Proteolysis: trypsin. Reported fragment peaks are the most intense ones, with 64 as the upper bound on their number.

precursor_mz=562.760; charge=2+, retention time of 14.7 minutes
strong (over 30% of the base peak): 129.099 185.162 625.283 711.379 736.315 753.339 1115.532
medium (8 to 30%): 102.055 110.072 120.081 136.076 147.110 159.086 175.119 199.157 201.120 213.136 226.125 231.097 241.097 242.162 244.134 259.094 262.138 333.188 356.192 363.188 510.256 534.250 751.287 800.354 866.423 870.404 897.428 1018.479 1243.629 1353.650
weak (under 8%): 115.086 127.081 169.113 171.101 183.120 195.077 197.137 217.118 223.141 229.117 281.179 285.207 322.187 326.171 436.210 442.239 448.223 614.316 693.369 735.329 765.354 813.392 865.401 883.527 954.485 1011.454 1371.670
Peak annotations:
- 262.138: y2
- 363.188: y3
- 510.256: y4
- 625.283: y5
- 753.339: y6
- 866.423: y7
- 259.094: b2
- 735.329: y6-H2O
- 736.315: y6-NH3
- 102.055: a1
- 231.097: a2
- 120.081: imm F
Plausible peptides:
1. EEIQDFTDK [0.99]
PTMs: none
Molecular formula: C48H73N11O20
Backbone bonds with an ion: 6 of 8
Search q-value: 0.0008
Precursor neutral mass: 1123.505 Da